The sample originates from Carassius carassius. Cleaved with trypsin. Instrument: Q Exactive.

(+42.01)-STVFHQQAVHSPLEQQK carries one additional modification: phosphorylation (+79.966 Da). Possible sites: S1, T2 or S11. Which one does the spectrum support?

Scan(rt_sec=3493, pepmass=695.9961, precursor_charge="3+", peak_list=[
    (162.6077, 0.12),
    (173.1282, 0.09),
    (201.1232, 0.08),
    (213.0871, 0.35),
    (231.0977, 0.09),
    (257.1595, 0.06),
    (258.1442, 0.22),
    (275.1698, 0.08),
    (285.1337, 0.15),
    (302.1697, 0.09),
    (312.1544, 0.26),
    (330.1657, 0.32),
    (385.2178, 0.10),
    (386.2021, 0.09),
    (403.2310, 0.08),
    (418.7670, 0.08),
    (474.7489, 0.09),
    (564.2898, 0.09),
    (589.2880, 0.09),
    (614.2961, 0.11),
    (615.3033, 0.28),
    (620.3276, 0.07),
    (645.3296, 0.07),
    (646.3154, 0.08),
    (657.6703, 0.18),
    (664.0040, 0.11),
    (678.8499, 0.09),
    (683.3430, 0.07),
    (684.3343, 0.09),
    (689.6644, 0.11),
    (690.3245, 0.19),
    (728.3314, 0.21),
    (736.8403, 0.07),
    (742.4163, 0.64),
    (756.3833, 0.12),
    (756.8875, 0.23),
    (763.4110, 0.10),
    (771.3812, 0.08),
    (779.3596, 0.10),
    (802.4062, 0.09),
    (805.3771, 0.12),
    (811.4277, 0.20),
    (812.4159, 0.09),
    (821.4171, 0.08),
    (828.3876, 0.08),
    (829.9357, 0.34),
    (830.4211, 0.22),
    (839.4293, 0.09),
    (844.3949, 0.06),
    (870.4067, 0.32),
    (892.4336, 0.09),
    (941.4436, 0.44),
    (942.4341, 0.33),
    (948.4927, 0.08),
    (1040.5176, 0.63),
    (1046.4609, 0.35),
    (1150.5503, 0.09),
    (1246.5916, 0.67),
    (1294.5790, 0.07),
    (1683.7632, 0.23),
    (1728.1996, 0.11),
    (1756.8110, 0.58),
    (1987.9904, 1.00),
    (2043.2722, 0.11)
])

Take b8+ at 941.4436, b9+ at 1040.5176 and y14+ at 1756.8110: this evidence fits S11 and not T2. Localization to S11 is in line with b8+ at 941.4436, b9+ at 1040.5176 and y14+ at 1756.8110; localization to S1 is not. Site = S11; peptide = (+42.01)-STVFHQQAVHS(+79.97)PLEQQK.

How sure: 0.99
Fragment assignments: int(TV-CO) (173.1282) | int(TV) (201.1232) | b2-H2O+ (213.0871) | b2+ (231.0977) | y2-H2O+ (257.1595) | y2-NH3+ (258.1442) | y2+ (275.1698) | int(FH) (285.1337) | a3+ (302.1697) | b3-H2O+ (312.1544) | b3+ (330.1657) | y3-H2O+ (385.2178) | y3-NH3+ (386.2021) | y3+ (403.2310) | y8-H3PO4++ (474.7489) | b10++ (589.2880) | b5+ (614.2961) | precursor-NH3+++ (690.3245) | y12-NH3++ (728.3314) | y12++ (736.8403) | y6+ (742.4163) | y13-H3PO4++ (756.3833) | y13++ (805.3771) | y7-H3PO4+ (811.4277) | y14-H3PO4++ (829.9357) | b7+ (870.4067) | b8+ (941.4436) | y8-H3PO4+ (948.4927) | b9+ (1040.5176) | y8+ (1046.4609) | b11-H3PO4+ (1246.5916) | b14+ (1683.7632) | y14+ (1756.8110)